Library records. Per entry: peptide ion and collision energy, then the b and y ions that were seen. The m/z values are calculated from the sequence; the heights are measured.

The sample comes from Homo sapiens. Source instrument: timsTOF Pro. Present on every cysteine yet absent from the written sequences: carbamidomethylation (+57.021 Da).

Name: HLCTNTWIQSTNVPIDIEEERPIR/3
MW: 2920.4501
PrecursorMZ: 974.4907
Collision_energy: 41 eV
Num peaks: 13
251.150 75 b2
385.256 70 y3
411.181 65 b3
512.229 35 b4
626.271 16 b5
683.870 19 y11²⁺
727.319 32 b6
778.370 100 b13²⁺
884.465 32 y15²⁺
913.398 91 b7
1256.146 43 y21²⁺
1336.161 17 y22²⁺
1456.664 32 b12

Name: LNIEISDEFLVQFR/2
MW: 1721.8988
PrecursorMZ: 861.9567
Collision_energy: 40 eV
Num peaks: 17
228.134 84 b2
322.187 80 y2
341.218 100 b3
450.246 61 y3
470.261 72 b4
549.314 72 y4
583.345 29 b5
662.398 49 y5
785.404 30 b7
809.467 53 y6
914.447 24 b8
938.509 26 y7
1053.536 43 y8
1061.515 36 b9
1140.568 38 y9
1253.652 23 y10
1382.695 12 y11

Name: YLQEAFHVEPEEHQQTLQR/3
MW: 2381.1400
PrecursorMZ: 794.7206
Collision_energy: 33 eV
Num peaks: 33
277.155 23 b2
303.178 26 y2
387.217 33 y6²⁺
405.213 27 b3
416.262 11 y3
455.746 42 y7²⁺
517.309 76 y4
520.268 100 y8²⁺
534.256 37 b4
605.293 54 b5
633.315 57 y10²⁺
645.368 57 y5
672.317 41 b11²⁺
697.837 12 y11²⁺
747.371 58 y12²⁺
752.361 63 b6
773.426 47 y6
805.368 51 b13²⁺
815.900 58 y13²⁺
869.397 26 b14²⁺
889.420 41 b7
889.434 96 y14²⁺
910.485 41 y7
924.953 52 y15²⁺
983.950 16 b16²⁺
988.489 12 b8
989.474 25 y16²⁺
1053.504 25 y17²⁺
1110.046 26 y18²⁺
1117.531 24 b9
1265.623 30 y10
1472.669 26 b12
1609.728 45 b13

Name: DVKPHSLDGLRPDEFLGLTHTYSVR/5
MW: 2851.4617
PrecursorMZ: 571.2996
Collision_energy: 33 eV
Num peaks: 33
289.158 12 b5²⁺
313.169 5 y5²⁺
332.674 8 b6²⁺
361.219 13 y3
381.698 18 y6²⁺
432.222 14 y7²⁺
440.250 5 b4
475.241 5 b9²⁺
488.764 13 y8²⁺
517.275 10 y9²⁺
524.283 43 y4
573.817 33 y10²⁺
577.309 3 b5
609.833 16 b11²⁺
625.330 100 y5
664.341 12 b6
711.872 21 y12²⁺
715.873 5 b13²⁺
762.389 14 y6
780.394 15 b14²⁺
817.912 6 y14²⁺
853.928 10 b15²⁺
863.437 9 y7
910.471 21 b16²⁺
938.981 23 b17²⁺
976.521 7 y8
981.016 6 y17²⁺
1033.542 6 y9
1038.529 13 y18²⁺
1114.577 12 b20²⁺
1138.587 19 y20²⁺
1146.627 11 y10
1422.738 2 y12

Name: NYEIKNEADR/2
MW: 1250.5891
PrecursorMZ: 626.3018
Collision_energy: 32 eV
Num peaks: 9
278.114 81 b2
361.183 72 y3
407.156 100 b3
490.226 48 y4
520.240 32 b4
604.269 84 y5
732.363 35 y6
845.448 33 y7
974.490 19 y8

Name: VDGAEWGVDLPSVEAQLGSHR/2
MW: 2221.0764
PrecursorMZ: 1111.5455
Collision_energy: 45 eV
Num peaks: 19
343.161 11 b4
399.210 49 y3
456.231 26 y4
472.204 25 b5
569.315 47 y5
658.283 24 b6
697.374 11 y6
715.305 44 b7
768.411 64 y7
814.373 40 b8
897.454 11 y8
929.400 67 b9
996.522 25 y9
1042.484 52 b10
1083.554 27 y10
1180.607 100 y11
1226.569 11 b12
1408.718 50 y13
1653.776 16 b16

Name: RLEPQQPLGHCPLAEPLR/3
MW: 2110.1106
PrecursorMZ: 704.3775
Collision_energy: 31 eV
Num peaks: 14
385.256 97 y3
399.235 61 b3
514.298 25 y4
578.815 62 b10²⁺
585.336 29 y5
624.346 91 b5
658.830 42 b11²⁺
680.364 34 y12²⁺
752.405 100 b6
795.472 58 y7
863.938 27 b15²⁺
912.465 83 b16²⁺
969.007 75 b17²⁺
1019.563 58 b9

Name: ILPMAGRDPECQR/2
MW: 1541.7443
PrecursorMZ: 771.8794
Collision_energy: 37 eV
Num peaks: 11
227.175 12 b2
303.178 16 y2
463.208 29 y3
592.251 10 y4
689.304 100 y5
739.428 5 b7
804.331 11 y6
854.455 62 b8
1080.551 10 b10
1219.531 4 y10
1316.583 16 y11